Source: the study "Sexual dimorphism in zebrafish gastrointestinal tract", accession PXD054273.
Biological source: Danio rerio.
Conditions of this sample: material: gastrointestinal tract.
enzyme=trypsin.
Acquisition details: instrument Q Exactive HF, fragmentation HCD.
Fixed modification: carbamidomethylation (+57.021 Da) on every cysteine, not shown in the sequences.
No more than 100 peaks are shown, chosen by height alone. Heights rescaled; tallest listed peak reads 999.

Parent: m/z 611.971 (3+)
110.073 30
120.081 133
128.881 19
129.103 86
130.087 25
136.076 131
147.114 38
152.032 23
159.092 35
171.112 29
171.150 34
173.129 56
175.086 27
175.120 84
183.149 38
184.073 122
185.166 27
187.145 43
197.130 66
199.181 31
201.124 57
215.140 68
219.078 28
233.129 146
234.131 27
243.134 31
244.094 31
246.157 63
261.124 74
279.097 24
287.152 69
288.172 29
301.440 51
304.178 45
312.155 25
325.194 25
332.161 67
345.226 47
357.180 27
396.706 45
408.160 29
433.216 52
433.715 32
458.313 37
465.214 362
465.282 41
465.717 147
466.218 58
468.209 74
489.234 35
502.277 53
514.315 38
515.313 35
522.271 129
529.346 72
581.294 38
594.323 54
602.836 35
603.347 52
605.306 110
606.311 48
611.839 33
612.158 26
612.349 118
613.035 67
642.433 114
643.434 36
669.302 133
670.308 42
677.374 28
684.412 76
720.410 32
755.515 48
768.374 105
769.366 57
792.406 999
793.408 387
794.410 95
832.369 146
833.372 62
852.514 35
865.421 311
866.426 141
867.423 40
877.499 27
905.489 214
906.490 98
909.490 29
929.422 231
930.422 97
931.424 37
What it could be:
* FRPLYDIPYM[+15.9949]FEAR: confident, 99%
Matched intensity: 68% | Cleavages seen: 10 of 13 | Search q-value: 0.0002 | Organism: Danio rerio | Precursor neutral mass: 1832.891 Da | Residues whose order the peaks leave open: F1-R2, P3-L4, F11-E12
Fragment annotation: Imm-F 120.081; Imm-Y 136.076; y1 175.120; int. PY-28 233.129; int. PY-28 M+1 234.131; y2 246.157; int. PY 261.124; int. YD 279.097; b2-17 287.152; b2 304.178; b6^2 396.706; int. PYM[+15.9949] 408.160; y7-64^2 433.216; y7-64^2 M+1 433.715; y7^2 465.214; y7^2 M+1 465.717; y7^2 M+2 466.218; int. PLYD 489.234; b4 514.315; y4 522.271; y5-64 605.306; y5-64 M+1 606.311; y5 669.302; y5 M+1 670.308; b5 677.374; y6-64 768.374; b6 792.406; b6 M+1 793.408; b6 M+2 794.410; y6 832.369; y6 M+1 833.372; y7-64 865.421; y7-64 M+1 866.426; y7-64 M+2 867.423; a7 877.499; b7 905.489; b7 M+1 906.490; y7 929.422; y7 M+1 930.422; y7 M+2 931.424